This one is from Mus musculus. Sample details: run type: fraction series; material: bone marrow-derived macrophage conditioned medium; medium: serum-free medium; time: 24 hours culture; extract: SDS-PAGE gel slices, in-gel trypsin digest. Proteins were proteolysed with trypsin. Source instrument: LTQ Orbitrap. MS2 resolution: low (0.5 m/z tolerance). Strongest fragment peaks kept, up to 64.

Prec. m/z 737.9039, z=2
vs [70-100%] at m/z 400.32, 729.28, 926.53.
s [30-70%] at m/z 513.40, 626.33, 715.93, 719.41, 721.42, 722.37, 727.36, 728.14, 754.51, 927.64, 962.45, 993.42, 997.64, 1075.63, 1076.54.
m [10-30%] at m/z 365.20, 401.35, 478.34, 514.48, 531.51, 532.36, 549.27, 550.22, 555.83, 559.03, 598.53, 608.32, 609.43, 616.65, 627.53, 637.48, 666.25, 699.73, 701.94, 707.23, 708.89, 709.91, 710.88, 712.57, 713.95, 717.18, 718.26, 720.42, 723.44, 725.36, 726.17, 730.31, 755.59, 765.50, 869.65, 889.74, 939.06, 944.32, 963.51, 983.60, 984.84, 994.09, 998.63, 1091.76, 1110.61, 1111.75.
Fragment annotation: 400.32 y3 | 729.28 precursor-18^2 | 926.53 y8 | 513.40 y4 | 997.64 y9 | 1075.63 b10 | 754.51 y6 | 721.42 b7 | 626.33 y5 | 927.64 y8 isotope | 1076.54 b10 isotope | 962.45 b9 | 722.37 b7 isotope | 998.63 y9 isotope | 1110.61 y10 | 755.59 y6 isotope | 637.48 y11^2 | 627.53 y5 isotope | 963.51 b9 isotope | 401.35 y3 isotope | 549.27 b5 | 365.20 b3 | 478.34 b4 | 869.65 y7 | 514.48 y4 isotope | 1111.75 y10 isotope
Proposed sequence: [+57.0215]-SGYLAGDKLLPQR, 85% or anything else, 15%
Molecular formula: C65H107N19O20 | Monoisotopic mass: 1473.7940 Da | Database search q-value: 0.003 | Species: Mus musculus | Order not fixed by the main ion series: S1-G2, P11-R13